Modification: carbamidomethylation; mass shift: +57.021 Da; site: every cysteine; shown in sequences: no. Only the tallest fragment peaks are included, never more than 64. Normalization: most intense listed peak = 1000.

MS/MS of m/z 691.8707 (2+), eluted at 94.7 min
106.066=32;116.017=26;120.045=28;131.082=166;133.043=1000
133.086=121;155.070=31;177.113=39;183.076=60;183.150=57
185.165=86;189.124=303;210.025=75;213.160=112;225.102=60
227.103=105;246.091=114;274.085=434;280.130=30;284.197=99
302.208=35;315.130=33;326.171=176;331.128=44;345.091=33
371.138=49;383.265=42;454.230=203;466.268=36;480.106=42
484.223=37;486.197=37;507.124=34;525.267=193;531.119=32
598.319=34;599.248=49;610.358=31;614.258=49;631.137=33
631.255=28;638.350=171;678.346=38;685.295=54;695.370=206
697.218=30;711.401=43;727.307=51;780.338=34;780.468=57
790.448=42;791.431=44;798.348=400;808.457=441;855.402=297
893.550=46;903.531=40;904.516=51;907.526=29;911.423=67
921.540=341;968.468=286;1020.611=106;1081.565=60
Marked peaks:
y(2): 189.12
y(3): 302.21
b(2): 274.09
b(3): 371.14
b(4): 484.22
b(5): 599.25
b(6): 727.31
b(7): 798.35
b(8): 911.42
y(3)-H2O: 284.20
b(7)-H2O: 780.34
a(2): 246.09
internal DQA: 315.13
internal PLD: 326.17
internal GLLV: 383.27
internal PLDQ: 454.23
internal PLDQA: 525.27
internal PLDQAI: 638.35
immonium C(cam): 133.04
Best candidate: [Acetyl]-ACPLDQAIGLLVA (99%)
PTMs: acetylation on the N-terminus | Calculated mass: 1381.7275 Da | Mass error: -0.5 ppm | Explained intensity: 49% | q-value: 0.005 | Protein match: Protein S100-A6 (S100A6, P06703) | Measured neutral mass: 1381.727 Da

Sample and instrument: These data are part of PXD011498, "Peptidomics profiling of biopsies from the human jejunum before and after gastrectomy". Sample organism: Homo sapiens. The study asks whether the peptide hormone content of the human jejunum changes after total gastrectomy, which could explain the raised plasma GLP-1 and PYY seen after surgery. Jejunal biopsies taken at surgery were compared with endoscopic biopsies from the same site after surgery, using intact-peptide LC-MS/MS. The sample: material: jejunum biopsy tissue; extract: peptides, guanidine HCl homogenate, acetonitrile precipitation, HLB solid phase extraction, reduced and alkylated. Protease digestion: not performed. The data come from Q Exactive.